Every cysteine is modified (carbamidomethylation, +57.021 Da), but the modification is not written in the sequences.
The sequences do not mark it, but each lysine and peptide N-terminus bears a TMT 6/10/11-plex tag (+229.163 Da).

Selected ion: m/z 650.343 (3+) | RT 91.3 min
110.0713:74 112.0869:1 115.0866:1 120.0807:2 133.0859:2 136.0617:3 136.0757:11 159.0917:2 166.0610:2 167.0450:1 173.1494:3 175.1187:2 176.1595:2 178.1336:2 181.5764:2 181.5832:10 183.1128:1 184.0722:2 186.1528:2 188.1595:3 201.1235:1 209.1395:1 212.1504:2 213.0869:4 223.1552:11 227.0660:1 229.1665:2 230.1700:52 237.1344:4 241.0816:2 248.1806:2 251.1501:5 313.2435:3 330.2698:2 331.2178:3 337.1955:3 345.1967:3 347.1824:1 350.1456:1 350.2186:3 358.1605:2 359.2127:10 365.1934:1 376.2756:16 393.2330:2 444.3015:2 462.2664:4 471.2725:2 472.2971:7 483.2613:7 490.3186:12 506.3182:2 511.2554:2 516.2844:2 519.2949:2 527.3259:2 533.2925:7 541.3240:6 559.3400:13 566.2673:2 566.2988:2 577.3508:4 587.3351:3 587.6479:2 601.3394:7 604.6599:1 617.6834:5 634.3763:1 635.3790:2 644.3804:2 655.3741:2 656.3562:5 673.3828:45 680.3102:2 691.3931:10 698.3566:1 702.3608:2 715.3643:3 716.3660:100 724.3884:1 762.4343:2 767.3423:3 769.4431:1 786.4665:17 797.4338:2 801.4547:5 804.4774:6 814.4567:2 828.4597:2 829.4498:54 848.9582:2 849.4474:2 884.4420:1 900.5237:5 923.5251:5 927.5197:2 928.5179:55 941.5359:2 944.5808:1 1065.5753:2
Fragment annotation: 376.2756 is y1 +K | 490.3186 is y2 +N | 884.4420 is y5 +INS(ph) | 511.2554 is y6(2+) +H | 359.2127 is b1 +E | 472.2971 is b2 +I | 601.3394 is b3 +E | 716.3660 is b4 +D | 829.4498 is b5 +I | 928.5179 is b6 +V | 1065.5753 is b7 +H | 533.2925 is b7(2+) | 559.3400 is y3-98 | 673.3828 is y4-98 | 337.1955 is y4-98(2+) | 786.4665 is y5-98 | 923.5251 is y6-98 | 462.2664 is y6-98(2+) | 698.3566 is b4-18 | 331.2178 is a1 | 444.3015 is a2 | 801.4547 is a5 | 900.5237 is a6 | 617.6834 is parent-98(3+) | 209.1395 is int VH-28 | 223.1552 is int HI-28 | 237.1344 is int VH | 251.1501 is int HI | 350.2186 is int IVH | 358.1605 is int IED | 365.1934 is int HIN | 110.0713 is H immonium | 230.1700 is whole tag
First choice: EIEDIVHINS(ph)NK
Est. probability: 0.99
Modifications: phosphorylation on S10
Elemental formula: C76[13C]8H140N19[15N]2O29P
Matched intensity: 76%
Backbone bonds with an ion: 9 of 11
Species: Plasmodium falciparum
Neutral mass: 1948.007 Da
Stretches of unproven order: I8-S10

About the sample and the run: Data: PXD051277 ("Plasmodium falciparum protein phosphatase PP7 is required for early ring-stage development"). Source species: Plasmodium falciparum 3D7. Recorded for this sample: strain: 3D7 DiCre PP7-HA:loxP; material: schizonts (saponin-lysed parasite pellet); medium: RPMI 1640 with Albumax II in human erythrocytes; extract: SMOAC phosphopeptide enrichment, basic reversed-phase fractionation; tmt channels: vehicle (DMSO) vs rapamycin-induced PP7 disruption, 5 each; fraction: fraction 4. Proteolytic enzyme: trypsin. Measured on Orbitrap Eclipse (HCD).